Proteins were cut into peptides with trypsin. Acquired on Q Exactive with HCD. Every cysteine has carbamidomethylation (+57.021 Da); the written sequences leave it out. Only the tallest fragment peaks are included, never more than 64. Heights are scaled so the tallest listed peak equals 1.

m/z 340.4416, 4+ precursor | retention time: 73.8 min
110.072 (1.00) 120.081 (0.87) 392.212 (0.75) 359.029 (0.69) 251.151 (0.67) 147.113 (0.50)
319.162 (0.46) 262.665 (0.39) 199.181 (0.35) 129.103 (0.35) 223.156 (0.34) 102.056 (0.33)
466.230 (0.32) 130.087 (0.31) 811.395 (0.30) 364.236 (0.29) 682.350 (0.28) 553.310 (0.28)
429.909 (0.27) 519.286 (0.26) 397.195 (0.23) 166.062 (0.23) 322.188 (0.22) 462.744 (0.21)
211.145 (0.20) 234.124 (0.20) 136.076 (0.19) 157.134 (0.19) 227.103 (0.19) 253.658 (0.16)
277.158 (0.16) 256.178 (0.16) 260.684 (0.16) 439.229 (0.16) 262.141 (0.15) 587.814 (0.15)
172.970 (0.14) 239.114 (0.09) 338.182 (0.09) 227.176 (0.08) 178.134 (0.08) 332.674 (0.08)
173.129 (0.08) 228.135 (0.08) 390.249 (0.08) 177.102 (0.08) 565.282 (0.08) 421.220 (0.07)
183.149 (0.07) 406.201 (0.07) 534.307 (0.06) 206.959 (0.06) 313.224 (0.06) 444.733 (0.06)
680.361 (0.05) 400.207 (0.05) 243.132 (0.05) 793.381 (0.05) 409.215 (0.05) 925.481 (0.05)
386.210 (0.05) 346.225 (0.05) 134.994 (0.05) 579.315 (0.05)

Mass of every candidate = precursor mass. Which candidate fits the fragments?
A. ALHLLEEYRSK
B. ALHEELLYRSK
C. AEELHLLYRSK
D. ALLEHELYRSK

The answer is A. Matched b and y ion counts: 13 for A, 9 for B, 5 for C and 7 for D.

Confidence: 0.99
Peaks accounted for:
| m/z | ion |
|---|---|
| 102.056 | immonium E |
| 110.072 | immonium H |
| 129.103 | y1-H2O |
| 130.087 | y1-NH3 |
| 136.076 | immonium Y |
| 147.113 | y1 |
| 157.134 | a2 |
| 199.181 | int. LL-CO |
| 223.156 | int. LH-CO |
| 227.176 | int. LL |
| 243.132 | int. LE |
| 251.151 | int. LH |
| 277.158 | y4^2+ |
| 322.188 | b3 |
| 332.674 | y5-H2O^2+ |
| 364.236 | int. LHL |
| 390.249 | y3 |
| 392.212 | y9^3+ |
| 397.195 | y6-H2O^2+ |
| 406.201 | y6^2+ |
| 429.909 | y10^3+ |
| 462.744 | y7^2+ |
| 519.286 | y8^2+ |
| 553.310 | y4 |
| 587.814 | y9^2+ |
| 682.350 | y5 |
| 793.381 | y6-H2O |
| 811.395 | y6 |
Apparently also in the isolation window: SLHTLFGDK (3+, m/z 339.85): y2 262.141, y3 319.162, b3 338.182, b4 439.229, y4 466.230, y5 579.315, y6 680.361